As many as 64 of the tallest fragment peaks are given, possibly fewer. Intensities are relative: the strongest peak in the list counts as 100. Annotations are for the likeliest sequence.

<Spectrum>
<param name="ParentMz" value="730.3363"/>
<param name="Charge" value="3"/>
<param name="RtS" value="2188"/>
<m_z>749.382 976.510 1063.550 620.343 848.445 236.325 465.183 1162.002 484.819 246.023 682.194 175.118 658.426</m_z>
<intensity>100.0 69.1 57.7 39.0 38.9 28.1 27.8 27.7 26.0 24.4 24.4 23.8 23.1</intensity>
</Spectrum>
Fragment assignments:
- 175.118: y1 +R
- 620.343: y5
- 749.382: y6 +E
- 848.445: y7 +V
- 976.510: y9 +GA
- 1063.550: y10 +S
Putative peptide: GIGHEESESAESGAVETTKDR [90%]
PTMs: none
Chemical formula: C87H141N27O39
Matched intensity: 64%
Cleavages seen: 6 of 20
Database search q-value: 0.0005
Source protein: Interferon-gamma-inducible GTPase 10 (Gm12250, Q0GUM3)
Protein's organism: Mus musculus
Measured neutral mass: 2187.987 Da
Stretches of unproven order: G1-E11, G13-A14, T17-D20

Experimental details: The biological material was derived from Mus musculus. Proteins were proteolysed with trypsin. Measured on Orbitrap Exploris 480 (HCD).